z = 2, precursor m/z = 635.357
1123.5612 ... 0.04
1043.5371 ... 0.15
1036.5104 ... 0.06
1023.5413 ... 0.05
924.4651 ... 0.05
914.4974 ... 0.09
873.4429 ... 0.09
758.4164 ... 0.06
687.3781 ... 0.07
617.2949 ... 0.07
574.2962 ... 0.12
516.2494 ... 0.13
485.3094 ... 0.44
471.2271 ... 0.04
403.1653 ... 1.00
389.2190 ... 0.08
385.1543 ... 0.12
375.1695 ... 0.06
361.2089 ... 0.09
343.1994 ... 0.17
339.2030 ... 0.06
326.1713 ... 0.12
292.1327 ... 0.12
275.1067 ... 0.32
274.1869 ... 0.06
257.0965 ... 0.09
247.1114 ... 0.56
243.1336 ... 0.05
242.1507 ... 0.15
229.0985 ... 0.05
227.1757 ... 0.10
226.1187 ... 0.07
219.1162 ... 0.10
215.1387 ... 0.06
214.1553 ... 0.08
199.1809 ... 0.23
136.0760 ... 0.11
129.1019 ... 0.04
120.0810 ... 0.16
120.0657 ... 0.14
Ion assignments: 485.31 y4, 914.50 y8, 1043.54 y9 +E, 227.18 b2 +IL, 129.10 y1-H2O, 199.18 a2
Proposed sequence: ILEDNSIPQIK
Conf.: 90%
Modified residues: none | Elemental formula: C56H96N14O19 | Share of listed intensity explained: 19% | Bonds covered: 3 of 10 | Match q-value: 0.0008 | Protein's organism: Danio rerio | Neutral mass: 1268.699 Da | Order not shown by the fragments: D4-I7, P8-K11

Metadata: The sample was sourced from Danio rerio. Recorded for this sample: material: gut; genotype: wild type. Proteins were digested with trypsin. MS2 spectra: HCD, acquired on Orbitrap Exploris 480.